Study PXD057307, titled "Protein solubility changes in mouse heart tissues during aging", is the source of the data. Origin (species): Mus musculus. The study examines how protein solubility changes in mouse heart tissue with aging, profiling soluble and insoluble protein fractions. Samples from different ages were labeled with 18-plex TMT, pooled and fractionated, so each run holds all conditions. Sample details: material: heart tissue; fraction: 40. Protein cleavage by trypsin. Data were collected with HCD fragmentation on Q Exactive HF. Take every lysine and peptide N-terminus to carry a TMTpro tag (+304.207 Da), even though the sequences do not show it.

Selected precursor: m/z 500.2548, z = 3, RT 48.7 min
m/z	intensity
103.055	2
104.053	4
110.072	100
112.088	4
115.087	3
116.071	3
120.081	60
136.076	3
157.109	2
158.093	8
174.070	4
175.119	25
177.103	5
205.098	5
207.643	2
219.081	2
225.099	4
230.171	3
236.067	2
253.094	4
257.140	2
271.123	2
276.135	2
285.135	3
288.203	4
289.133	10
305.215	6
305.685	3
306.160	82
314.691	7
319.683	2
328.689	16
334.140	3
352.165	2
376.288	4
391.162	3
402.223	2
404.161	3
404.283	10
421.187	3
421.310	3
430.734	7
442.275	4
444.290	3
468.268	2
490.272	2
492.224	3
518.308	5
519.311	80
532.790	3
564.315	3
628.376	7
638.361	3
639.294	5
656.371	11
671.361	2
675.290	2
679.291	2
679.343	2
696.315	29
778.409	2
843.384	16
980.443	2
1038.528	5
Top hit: VDHFGFADMR, 99%
Chemical formula: C61[13C]7H100N16[15N]2O18S
Calculated mass: 1497.7359 Da
Intensity explained: 88%
Bonds covered: 9 of 9
Taxon: Mus musculus
Precursor neutral mass: 1497.743 Da
Order taken from the database: none
Assignments:
| m/z | ion |
|---|---|
| 175.119 | y1 |
| 306.160 | y2 |
| 421.187 | y3 |
| 492.224 | y4 |
| 639.294 | y5 |
| 696.315 | y6 |
| 843.384 | y7 |
| 980.443 | y8 |
| 404.283 | b1 |
| 519.311 | b2 |
| 656.371 | b3 |
| 328.689 | b3^2 |
| 402.223 | b4^2 |
| 430.734 | b5^2 |
| 157.109 | y1-18 |
| 158.093 | y1-17 |
| 289.133 | y2-17 |
| 404.161 | y3-17 |
| 679.291 | y6-17 |
| 638.361 | b3-18 |
| 319.683 | b3-18^2 |
| 376.288 | a1 |
| 628.376 | a3 |
| 177.103 | internal FG-28 |
| 205.098 | internal FG |
| 225.099 | internal DH-28 |
| 253.094 | internal DH |
| 257.140 | internal HF-28 |
| 276.135 | internal GFA |
| 285.135 | internal HF |
| 334.140 | internal FAD |
| 352.165 | internal FGF |
| 391.162 | internal GFAD |
| 104.053 | immonium M |
| 110.072 | immonium H |
| 112.088 | immonium R-17 |
| 120.081 | immonium F |
| 305.215 | cleaved tag |